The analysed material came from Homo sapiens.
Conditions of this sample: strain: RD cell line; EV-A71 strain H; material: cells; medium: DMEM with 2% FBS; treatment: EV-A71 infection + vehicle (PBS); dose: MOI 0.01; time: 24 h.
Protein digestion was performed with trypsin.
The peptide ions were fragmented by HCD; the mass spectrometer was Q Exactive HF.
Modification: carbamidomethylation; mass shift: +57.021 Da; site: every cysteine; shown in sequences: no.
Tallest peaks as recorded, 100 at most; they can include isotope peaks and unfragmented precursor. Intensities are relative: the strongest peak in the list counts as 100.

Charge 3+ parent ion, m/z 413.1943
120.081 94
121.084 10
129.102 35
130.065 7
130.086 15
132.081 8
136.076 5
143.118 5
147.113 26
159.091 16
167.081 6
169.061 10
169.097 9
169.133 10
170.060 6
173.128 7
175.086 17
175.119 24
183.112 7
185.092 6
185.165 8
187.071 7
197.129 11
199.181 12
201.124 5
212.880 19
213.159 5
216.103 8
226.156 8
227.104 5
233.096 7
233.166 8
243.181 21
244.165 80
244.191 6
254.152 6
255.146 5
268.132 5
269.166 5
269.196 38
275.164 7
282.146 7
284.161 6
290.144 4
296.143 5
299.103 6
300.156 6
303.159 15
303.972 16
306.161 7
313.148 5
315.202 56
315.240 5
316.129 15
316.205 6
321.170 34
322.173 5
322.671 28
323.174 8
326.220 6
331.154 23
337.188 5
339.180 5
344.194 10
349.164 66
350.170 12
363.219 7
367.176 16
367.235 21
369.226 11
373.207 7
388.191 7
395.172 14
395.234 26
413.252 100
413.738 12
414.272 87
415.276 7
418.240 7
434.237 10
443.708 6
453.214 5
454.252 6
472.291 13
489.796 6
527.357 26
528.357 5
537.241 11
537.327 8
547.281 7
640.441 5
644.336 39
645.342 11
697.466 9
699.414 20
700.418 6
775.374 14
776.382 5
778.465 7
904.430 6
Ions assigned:
* 175.119 = y1+
* 290.144 = y2+
* 418.240 = y3+
* 547.281 = y4+
* 644.336 = y5+
* 322.671 = y5++
* 775.374 = y6+
* 388.191 = y6++
* 443.708 = y7-H2O++
* 537.241 = y8-NH3++
* 306.161 = a2+
* 120.081 = imm F
* 159.091 = imm W
* 121.084 = imm F isotope
* 323.174 = y5++ isotope
* 645.342 = y5+ isotope
* 776.382 = y6+ isotope
Peptide candidates:
1. FWEMPEKDR | 99%
Modifications: none
Formula: C56H80N14O16S
Precursor mass error: +1.1 ppm
Intensity explained: 20%
Cleavages seen: 6 of 8
Source protein: ESF1 homolog (ESF1, Q9H501)
Organism: Homo sapiens
Residues whose order the peaks leave open: F1-E3